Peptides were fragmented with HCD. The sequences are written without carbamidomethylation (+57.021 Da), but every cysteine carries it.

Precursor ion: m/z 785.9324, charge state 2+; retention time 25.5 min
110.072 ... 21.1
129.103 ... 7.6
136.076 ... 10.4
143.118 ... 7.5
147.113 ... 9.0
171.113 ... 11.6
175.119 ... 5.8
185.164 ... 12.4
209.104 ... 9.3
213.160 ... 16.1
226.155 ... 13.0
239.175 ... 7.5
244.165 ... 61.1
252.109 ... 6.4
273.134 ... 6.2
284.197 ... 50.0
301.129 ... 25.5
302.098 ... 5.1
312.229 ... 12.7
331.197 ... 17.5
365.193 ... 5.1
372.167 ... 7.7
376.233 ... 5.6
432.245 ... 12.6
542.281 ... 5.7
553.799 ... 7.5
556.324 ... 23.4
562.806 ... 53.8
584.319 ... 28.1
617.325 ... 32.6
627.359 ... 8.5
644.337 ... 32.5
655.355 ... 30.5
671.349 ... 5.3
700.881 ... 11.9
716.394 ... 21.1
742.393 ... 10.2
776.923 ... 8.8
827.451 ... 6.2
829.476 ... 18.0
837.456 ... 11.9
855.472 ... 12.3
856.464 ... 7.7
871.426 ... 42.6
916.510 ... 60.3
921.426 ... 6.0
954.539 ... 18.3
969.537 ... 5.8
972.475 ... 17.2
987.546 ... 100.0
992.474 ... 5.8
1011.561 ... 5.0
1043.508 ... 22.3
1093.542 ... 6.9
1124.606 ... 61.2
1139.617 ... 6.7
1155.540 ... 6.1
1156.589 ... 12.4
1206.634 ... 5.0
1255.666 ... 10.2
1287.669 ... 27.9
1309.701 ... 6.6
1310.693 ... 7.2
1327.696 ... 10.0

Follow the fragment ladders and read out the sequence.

Precursor m/z 785.9324, charge 2+, neutral mass 1569.850 Da.

y ions in order from the C-terminus, measured from water plus a proton (19.018):
y1 147.113: +128.095 = K
y2 244.165: +97.052 = P
y3 331.197: +87.032 = S
y4 432.245: +101.048 = T
y6 617.325: +185.080 = perhaps A + N, or G + Q (order unknown)
y7 716.394: +99.069 = V
y8 829.476: +113.082 = L/I
y9 916.510: +87.034 = S
y10 987.546: +71.036 = A
y11 1124.606: +137.060 = H
y12 1287.669: +163.063 = Y
The gap from the last y ion to the whole peptide (MH+) is 283.19, which corresponds to a stretch of undetermined residues

b series (read from the N-terminus; start 1.007, a proton):
b2 171.113: +170.106 = perhaps A + V, or G + L/I (order unknown)
b3 284.197: +113.084 = L/I
b5 584.319: +300.122 = perhaps H + Y, or N + W (order unknown)
b6 655.355: +71.036 = A
b7 742.393: +87.038 = S
b8 855.472: +113.079 = L/I
b9 954.539: +99.067 = V
b10 1011.561: +57.022 = G
b11 1139.617: +128.056 = Q
b13 1327.696: +188.079 = perhaps G + M, or S + T (order unknown)
Mass difference, last b ion to MH+ minus H2O: 225.15 = perhaps K + P (order unknown)

So far the sequence reads (170.106 Da)LYHASLVGQTSPK, with masses in place of the unread parts. Mass does not tell L from I, so L stands for either.

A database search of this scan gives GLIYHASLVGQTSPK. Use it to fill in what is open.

Gap 170.106 -> GL (170.106)
Whole peptide: calculated 1569.851 Da, measured 1569.850.

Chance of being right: 0.99
Peaks accounted for:
147.113	y1
244.165	y2
331.197	y3
432.245	y4
617.325	y6
716.394	y7
829.476	y8
916.510	y9
987.546	y10
1124.606	y11
562.806	y11 2+
1287.669	y12
644.337	y12 2+
700.881	y13 2+
171.113	b2
284.197	b3
584.319	b5
655.355	b6
742.393	b7
855.472	b8
954.539	b9
1011.561	b10
1139.617	b11
1327.696	b13
129.103	y1-H2O
226.155	y2-H2O
969.537	y10-H2O
553.799	y11-H2O 2+
837.456	b8-H2O
143.118	a2
556.324	a5
627.359	a6
776.923	p-H2O 2+
185.164	internal-LV-CO
209.104	internal-HA
213.160	internal-LV
273.134	internal-YH-CO
301.129	internal-YH
372.167	internal-YHA
110.072	immonium H
136.076	immonium Y